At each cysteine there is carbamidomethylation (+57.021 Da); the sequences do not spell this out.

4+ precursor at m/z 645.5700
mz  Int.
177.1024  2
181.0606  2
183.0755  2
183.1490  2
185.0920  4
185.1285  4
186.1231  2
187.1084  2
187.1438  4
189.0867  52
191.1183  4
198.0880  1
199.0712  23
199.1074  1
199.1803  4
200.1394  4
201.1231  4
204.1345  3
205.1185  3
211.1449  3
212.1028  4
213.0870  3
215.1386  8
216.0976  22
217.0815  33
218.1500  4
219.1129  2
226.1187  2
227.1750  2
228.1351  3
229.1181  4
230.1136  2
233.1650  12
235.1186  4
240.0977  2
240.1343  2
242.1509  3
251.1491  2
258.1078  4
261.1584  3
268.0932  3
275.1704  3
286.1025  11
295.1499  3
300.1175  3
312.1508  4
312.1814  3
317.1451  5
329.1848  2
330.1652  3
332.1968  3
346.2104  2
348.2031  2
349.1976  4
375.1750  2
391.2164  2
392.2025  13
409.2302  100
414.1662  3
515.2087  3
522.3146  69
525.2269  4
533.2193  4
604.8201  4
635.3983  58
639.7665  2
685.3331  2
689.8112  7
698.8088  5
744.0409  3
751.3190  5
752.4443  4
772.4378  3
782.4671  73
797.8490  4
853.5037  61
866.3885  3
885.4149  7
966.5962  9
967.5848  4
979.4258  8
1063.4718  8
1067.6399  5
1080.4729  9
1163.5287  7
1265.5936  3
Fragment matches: y(2) at 312.1814; y(3) at 409.2302; y(3)++ at 205.1185; y(4) at 522.3146; y(5) at 635.3983; y(6) at 782.4671; y(7) at 853.5037; y(8) at 966.5962; y(9) at 1067.6399; b(2) at 217.0815; b(5) at 533.2193; y(2)-NH3 at 295.1499; y(3)-NH3 at 392.2025; b(2)-H2O at 199.0712; b(3)-H2O at 286.1025; b(4)-H2O at 414.1662; b(5)-H2O at 515.2087; a(2) at 189.0867; internal PL-CO at 183.1490; internal LA at 185.1285; internal TL-CO at 187.1438; internal AF-CO at 191.1183; internal SQ-H2O at 198.0880; internal TP at 199.1074; internal IL-CO at 199.1803; internal N(deam)L-CO at 201.1231; internal PL at 211.1449; internal QT-H2O at 212.1028; internal TL at 215.1386; internal SQ at 216.0976; internal AF at 219.1129; internal IL at 227.1750; internal N(deam)L at 229.1181; internal QT at 230.1136; internal FI-CO at 233.1650; internal PH at 235.1186; internal LH at 251.1491; internal FI at 261.1584; internal TSQ at 317.1451; internal LDT at 330.1652; internal LAF at 332.1968; internal PLH at 348.2031
First choice: DTSQTPLHCEN(deam)LDTLAFILPHR
Confidence: likely
Alternative assignments: DTSQTPLHCENLDTLAFILPHR selected as M+1 - long shot
Taxon: Homo sapiens; Precursor neutral mass: 2578.251 Da

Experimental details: The sample originates from Homo sapiens. The digesting enzyme was trypsin. Method used for fragmentation: HCD.